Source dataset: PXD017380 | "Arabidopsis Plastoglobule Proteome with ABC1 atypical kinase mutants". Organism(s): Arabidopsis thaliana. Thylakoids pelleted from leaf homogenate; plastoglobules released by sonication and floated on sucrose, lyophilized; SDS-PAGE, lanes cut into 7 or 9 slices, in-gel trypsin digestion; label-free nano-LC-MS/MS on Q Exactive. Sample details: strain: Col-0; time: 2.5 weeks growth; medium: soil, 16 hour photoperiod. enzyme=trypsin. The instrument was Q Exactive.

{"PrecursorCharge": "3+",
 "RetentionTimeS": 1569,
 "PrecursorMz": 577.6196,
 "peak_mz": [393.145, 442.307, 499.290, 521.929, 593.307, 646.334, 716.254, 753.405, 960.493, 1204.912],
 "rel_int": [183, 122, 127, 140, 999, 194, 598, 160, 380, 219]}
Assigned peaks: 593.307: y10^2; 646.334: y5; 960.493: y8
Likeliest peptide: EESTVPQEGKPSWTR
Probability correct: 60%
Lower-ranked matches: none close
Measured neutral mass: 1729.837 Da